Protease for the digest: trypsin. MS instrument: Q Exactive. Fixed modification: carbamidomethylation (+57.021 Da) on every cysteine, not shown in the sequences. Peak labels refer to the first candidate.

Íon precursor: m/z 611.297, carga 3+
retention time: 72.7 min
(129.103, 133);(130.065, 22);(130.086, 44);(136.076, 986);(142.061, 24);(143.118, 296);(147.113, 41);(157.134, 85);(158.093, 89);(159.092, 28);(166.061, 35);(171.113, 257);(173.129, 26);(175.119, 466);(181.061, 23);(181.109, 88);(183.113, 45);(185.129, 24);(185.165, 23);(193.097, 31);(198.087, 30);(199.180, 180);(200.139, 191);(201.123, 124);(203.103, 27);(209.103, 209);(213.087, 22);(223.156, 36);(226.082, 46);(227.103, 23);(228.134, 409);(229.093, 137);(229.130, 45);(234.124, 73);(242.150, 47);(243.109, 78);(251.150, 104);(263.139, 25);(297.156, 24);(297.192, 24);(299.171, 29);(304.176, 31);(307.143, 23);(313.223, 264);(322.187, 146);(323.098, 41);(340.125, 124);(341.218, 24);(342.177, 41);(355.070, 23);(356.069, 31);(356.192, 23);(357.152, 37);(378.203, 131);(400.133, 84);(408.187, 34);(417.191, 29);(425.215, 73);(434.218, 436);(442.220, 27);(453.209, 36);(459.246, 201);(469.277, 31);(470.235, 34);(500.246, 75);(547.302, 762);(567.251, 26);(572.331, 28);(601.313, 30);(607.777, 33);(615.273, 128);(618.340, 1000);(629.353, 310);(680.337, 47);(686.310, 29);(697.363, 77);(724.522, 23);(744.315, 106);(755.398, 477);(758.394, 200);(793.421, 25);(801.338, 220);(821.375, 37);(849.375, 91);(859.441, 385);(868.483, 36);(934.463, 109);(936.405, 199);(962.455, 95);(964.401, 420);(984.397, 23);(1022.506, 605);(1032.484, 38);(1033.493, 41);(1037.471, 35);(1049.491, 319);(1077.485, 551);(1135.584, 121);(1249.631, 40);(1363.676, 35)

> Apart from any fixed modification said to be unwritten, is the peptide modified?
No modification to report.

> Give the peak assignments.
175.119,y1+ +R
434.218,y4+ +GMA
547.302,y5+ +L
618.340,y6+ +A
755.398,y7+ +H
378.203,y7++
868.483,y8+ +L
500.246,b4+
615.273,b5+ +D
744.315,b6+ +E
801.338,b7+ +G
964.401,b8+ +Y
1077.485,b9+ +L
607.777,b10++ +H
158.093,y1-NH3+
229.130,y2-NH3+
417.191,y4-NH3+
601.313,y6-NH3+
201.123,a2+
936.405,a8+
1049.491,a9+
157.134,int(AL-CO)
181.109,int(HA-CO)
185.129,int(AL)
209.103,int(HA)
223.156,int(LH-CO)
242.150,int(ALG)
251.150,int(LH)
136.076,immonium Y

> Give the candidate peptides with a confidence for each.
- DIRDDEGYLHALGMAR (prob. 0.99)
Probable second peptide in the scan: IGGIQNNIYTEGLHFR, charge 3, m/z 611.32; its peaks: b2+ 171.113, b3+ 228.134, y2+ 322.187, b4+ 341.218, y3+ 459.246, b5+ 469.277, y4+ 572.331, y5+ 629.353, b7+ 697.363, y6+ 758.394, y7+ 859.441, y8+ 1022.506, y9+ 1135.584, y10+ 1249.631, y11+ 1363.676